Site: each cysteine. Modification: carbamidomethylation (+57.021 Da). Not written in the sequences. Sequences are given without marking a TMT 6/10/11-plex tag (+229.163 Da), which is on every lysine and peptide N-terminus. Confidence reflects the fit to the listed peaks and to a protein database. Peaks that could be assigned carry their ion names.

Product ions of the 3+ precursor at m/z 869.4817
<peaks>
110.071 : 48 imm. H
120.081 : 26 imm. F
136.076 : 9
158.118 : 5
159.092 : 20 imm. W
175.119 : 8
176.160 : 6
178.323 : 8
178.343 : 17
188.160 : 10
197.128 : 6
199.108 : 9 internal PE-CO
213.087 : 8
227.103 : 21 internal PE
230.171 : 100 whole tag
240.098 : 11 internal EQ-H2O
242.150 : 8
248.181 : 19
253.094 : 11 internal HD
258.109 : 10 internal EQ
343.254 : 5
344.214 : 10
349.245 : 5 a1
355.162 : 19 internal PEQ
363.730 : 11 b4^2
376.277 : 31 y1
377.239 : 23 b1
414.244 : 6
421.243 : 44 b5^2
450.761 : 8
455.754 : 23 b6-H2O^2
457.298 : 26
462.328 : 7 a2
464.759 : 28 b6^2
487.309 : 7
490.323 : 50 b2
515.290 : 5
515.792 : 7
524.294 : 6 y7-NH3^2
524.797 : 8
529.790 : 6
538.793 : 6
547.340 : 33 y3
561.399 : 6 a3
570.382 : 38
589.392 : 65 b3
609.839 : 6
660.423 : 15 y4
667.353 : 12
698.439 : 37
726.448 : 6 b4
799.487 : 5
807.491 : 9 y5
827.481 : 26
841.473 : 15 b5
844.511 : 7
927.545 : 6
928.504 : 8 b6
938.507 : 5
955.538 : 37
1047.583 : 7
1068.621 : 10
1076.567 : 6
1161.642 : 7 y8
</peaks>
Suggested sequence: FLVHDSFWALPEQFLGNK
Chance of being right: 0.99
Modified residues: only the fixed ones
Theoretical neutral mass: 2605.4099 Da
Backbone bonds with an ion: 11 of 17
Protein: Basement membrane-specific heparan sulfate proteoglycan core protein (HSPG2, P98160)
Position in protein: 589-606
Species: Homo sapiens
Measured neutral mass: 2605.423 Da
Order taken from the database: F7-L10, P11-Q13, G16-N17

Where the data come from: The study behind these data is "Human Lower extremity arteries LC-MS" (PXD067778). The sample was sourced from Homo sapiens. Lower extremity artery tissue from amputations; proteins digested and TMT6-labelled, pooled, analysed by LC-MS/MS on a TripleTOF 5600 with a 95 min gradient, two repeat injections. Recorded for this sample: material: lower extremity artery. Enzyme: trypsin. Measured on TripleTOF 5600 (HCD).